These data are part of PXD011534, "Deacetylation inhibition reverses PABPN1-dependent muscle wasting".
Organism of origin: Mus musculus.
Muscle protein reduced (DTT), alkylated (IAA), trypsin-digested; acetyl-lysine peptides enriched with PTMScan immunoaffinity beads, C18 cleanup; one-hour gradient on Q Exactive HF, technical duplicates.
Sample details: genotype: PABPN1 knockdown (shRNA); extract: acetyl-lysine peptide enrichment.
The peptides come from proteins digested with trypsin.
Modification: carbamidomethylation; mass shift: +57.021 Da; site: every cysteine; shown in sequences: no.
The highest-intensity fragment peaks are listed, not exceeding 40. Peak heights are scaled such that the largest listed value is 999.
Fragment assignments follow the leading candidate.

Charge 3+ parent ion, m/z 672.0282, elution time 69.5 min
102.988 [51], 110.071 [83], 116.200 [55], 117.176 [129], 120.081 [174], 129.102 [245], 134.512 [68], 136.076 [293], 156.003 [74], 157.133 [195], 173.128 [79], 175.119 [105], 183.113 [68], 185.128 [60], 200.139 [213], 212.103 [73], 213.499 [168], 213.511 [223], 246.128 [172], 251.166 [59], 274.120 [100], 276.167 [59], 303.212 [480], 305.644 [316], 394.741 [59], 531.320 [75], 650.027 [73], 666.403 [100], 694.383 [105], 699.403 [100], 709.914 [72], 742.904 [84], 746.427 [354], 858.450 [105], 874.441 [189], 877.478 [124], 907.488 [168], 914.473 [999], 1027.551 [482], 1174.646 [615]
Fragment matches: 175.12 (y1) | 303.21 (y2) | 531.32 (y4) | 694.38 (y5) | 914.47 (y7) | 1027.55 (y8) | 120.08 (imm. F) | 136.08 (imm. Y)
Best candidate: VPK[Acetyl]FSGGSAIIGYYLDKR isolated at M+1
Posterior probability: 0.90
Molecular formula: C94H145N23O26
Backbone bonds with an ion: 6 of 17
Taxon: Mus musculus
Measured neutral mass: 2013.063 Da (M+1 peak)